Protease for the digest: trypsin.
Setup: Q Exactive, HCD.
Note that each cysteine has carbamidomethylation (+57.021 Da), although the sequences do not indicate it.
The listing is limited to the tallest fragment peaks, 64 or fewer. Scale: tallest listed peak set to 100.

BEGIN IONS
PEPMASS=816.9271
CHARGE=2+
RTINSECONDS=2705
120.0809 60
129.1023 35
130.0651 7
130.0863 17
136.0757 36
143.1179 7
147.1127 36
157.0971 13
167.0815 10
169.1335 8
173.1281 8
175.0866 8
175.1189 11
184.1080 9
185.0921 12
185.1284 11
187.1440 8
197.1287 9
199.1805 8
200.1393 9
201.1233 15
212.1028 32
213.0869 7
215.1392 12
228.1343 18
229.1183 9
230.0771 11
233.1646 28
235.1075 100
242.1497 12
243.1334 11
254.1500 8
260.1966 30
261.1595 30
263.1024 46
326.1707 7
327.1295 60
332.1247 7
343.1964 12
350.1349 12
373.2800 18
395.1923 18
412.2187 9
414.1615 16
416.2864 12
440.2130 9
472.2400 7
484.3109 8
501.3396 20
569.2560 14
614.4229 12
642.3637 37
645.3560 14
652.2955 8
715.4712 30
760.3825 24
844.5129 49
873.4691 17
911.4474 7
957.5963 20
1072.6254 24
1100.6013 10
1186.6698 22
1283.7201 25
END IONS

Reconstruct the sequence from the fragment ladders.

The 2+ precursor ion, m/z 816.9271, has neutral mass 1631.840 Da.

Start at 19.018 (water plus a proton) and follow the y series from the C-terminus:
y1 147.1127: +128.0949 = K
y2 260.1966: +113.0839 = L/I
y3 373.2800: +113.0834 = L/I
y4 501.3396: +128.0596 = Q
y5 614.4229: +113.0833 = L/I
y6 715.4712: +101.0483 = T
y7 844.5129: +129.0417 = E
y8 957.5963: +113.0834 = L/I
y9 1072.6254: +115.0291 = D
y10 1186.6698: +114.0444 = N
y11 1283.7201: +97.0503 = P
Delta (MH+ - last y): 349.13 = a gap (could be W + Y, in either order)

b-ion series, N-terminus onward, starting at 1.007 (a proton):
b2 263.1024: +262.0951 = a gap (could be D + F, or M + M, in either order)
b3 350.1349: +87.0325 = S

From these steps alone: {262.0951}SPNDLETLQLLK. L stands for leucine or isoleucine, which have the same mass.

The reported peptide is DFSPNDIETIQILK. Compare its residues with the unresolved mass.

262.0951 Da is DF, whose residues add up to 262.095.
The whole peptide comes to 1631.841 Da, against 1631.840 measured.

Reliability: secure
Annotated peaks: Imm-F = 120.0809 | y1-18 = 129.1023 | y1-17 = 130.0863 | y1 = 147.1127 | internal SP-28 = 157.0971 | internal SP-18 = 167.0815 | internal PN-28 = 184.1080 | internal SP = 185.0921 | internal TI-28 = 187.1440 | internal TI-18 = 197.1287 | internal DI-28 = 201.1233 | internal PN = 212.1028 | internal TI = 215.1392 | internal DI = 229.1183 | internal ND = 230.0771 | a2 = 235.1075 | internal IQ = 242.1497 | internal IE = 243.1334 | y2 = 260.1966 | b2 = 263.1024 | internal PND = 327.1295 | b3-18 = 332.1247 | internal TIQ = 343.1964 | b3 = 350.1349 | y3 = 373.2800 | internal SPND = 414.1615 | internal PNDI = 440.2130 | internal ETIQ = 472.2400 | y4-17 = 484.3109 | y4 = 501.3396 | internal PNDIE = 569.2560 | y5 = 614.4229 | y11^2+ = 642.3637 | y6 = 715.4712 | y7 = 844.5129 | y8 = 957.5963 | y9 = 1072.6254 | y10 = 1186.6698 | y11 = 1283.7201